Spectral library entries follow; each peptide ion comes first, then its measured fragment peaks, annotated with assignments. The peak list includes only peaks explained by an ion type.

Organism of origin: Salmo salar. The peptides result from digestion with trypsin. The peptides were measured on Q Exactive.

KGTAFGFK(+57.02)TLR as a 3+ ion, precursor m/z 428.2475
169.097 [19.7%] [b2-NH3+]
175.119 [75.8%] [y1+]
288.202 [7.7%] [y2+]
389.250 [70.1%] [y3+]
463.265 [37.7%] [y7++]
574.366 [46.2%] [y4+]
721.435 [22.1%] [y5+]
778.457 [100.0%] [y6+]
908.489 [6.2%] [y7-NH3+]
925.523 [30.5%] [y7+]
996.558 [17.3%] [y8+]
Match confidence: strong, 90%

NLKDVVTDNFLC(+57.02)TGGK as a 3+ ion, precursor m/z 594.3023
200.139 [44.8%] [a2+]
228.134 [16.4%] [b2+]
261.157 [51.0%] [y3+]
339.204 [8.7%] [b3-NH3+]
362.204 [59.1%] [y4+]
442.265 [9.1%] [KDVV internal]
454.231 [12.7%] [b4-NH3+]
471.255 [27.4%] [b4+]
522.233 [100.0%] [y5+]
570.325 [74.0%] [b5+]
635.319 [99.1%] [y6+]
669.392 [42.1%] [b6+]
782.387 [16.0%] [y7+]
879.409 [12.6%] [y8-NH3+]
896.428 [12.2%] [y8+]
Match confidence: very strong, 99%

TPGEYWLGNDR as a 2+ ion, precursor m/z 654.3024
155.081 [25.0%] [PG internal]
171.113 [37.2%] [a2+]
175.119 [47.5%] [y1+]
256.129 [28.2%] [b3+]
284.124 [59.1%] [PGE internal]
385.170 [18.8%] [b4+]
447.188 [16.7%] [PGEY internal]
461.210 [70.1%] [y4+]
530.223 [8.3%] [b5-H2O+]
557.265 [5.3%] [y5-NH3+]
574.294 [75.1%] [y5+]
603.782 [25.2%] [y10++]
743.345 [5.1%] [y6-NH3+]
760.372 [100.0%] [y6+]
923.437 [93.5%] [y7+]
1034.460 [3.9%] [y8-H2O+]
1092.484 [5.3%] [y9-NH3+]
1109.501 [92.5%] [y9+]
1206.563 [8.4%] [y10+]
Match confidence: very strong, 99%

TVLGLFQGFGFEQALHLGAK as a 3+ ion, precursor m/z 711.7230
171.113 [7.0%] [LG internal]
173.129 [100.0%] [a2+]
177.102 [6.0%] [GF-CO internal]
201.123 [45.4%] [b2+]
205.097 [5.1%] [GF internal]
251.151 [5.2%] [LH internal]
275.171 [15.7%] [y3+]
276.134 [17.5%] [FQ internal]
284.197 [9.3%] [LGL internal]
318.182 [7.0%] [GLF internal]
333.156 [10.6%] [FQG internal]
353.219 [5.4%] [b4-H2O+]
388.255 [15.6%] [y4+]
525.315 [23.7%] [y5+]
585.816 [3.7%] [y11++]
638.399 [13.5%] [y6+]
659.349 [3.4%] [y12++]
687.859 [6.7%] [y13++]
709.434 [12.8%] [y7+]
743.380 [13.6%] [y14-NH3++]
820.464 [11.9%] [y8-NH3+]
837.499 [11.9%] [y8+]
948.524 [4.2%] [y9-H2O+]
966.535 [14.8%] [y9+]
1113.607 [7.5%] [y10+]
1170.626 [27.1%] [y11+]
1317.696 [7.0%] [y12+]
1356.706 [2.6%] [y13-H2O+]
1357.690 [3.1%] [y13-NH3+]
1374.720 [22.7%] [y13+]
1485.742 [6.0%] [y14-NH3+]
Match confidence: very strong, 99%